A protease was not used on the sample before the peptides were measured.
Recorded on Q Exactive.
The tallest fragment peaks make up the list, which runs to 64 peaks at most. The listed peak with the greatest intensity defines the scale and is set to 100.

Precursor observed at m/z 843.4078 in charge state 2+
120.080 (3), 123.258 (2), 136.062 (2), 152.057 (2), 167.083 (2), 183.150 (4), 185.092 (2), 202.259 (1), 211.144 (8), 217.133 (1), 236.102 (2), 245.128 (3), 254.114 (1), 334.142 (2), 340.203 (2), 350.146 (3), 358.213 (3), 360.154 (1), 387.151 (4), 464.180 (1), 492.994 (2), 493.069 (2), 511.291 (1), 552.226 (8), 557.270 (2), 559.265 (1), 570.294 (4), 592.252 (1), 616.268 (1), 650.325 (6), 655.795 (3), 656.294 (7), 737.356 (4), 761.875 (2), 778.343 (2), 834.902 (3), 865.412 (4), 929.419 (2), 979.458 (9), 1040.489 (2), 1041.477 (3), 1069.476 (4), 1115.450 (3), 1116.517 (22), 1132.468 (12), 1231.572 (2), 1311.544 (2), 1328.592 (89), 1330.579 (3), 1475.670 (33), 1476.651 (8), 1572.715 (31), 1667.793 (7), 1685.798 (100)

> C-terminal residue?
Y (tyrosine).

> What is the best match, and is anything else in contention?
IPFPDHNQSPRNTY (prob. 0.99)

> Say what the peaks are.
imm(F) at 120.080 | SP-H2O internal at 167.083 | a(2) at 183.150 | SP internal at 185.092 | b(2) at 211.144 | PF-CO internal at 217.133 | PF internal at 245.128 | b(3)-H2O at 340.203 | PDH internal at 350.146 | b(3) at 358.213 | FPD internal at 360.154 | b(5) at 570.294 | y(5) at 650.325 | y(11)-H2O²⁺ at 655.795 | y(11)-NH3²⁺ at 656.294 | y(6) at 737.356 | y(13)-NH3²⁺ at 778.343 | y(7) at 865.412 | y(8) at 979.458 | y(9) at 1116.517 | y(11) at 1328.592 | y(12) at 1475.670 | y(13) at 1572.715 | p at 1685.798

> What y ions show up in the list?
y5, y6, y7, y8, y9, y11, y12 and y13.

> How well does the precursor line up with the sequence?
The m/z calculates to 843.4052, so the error is +3.1 ppm.

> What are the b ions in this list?
b2, b3 and b5.

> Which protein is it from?
DNA-directed RNA polymerase II subunit RPB2 (POLR2B, P30876), residues 711 to 724.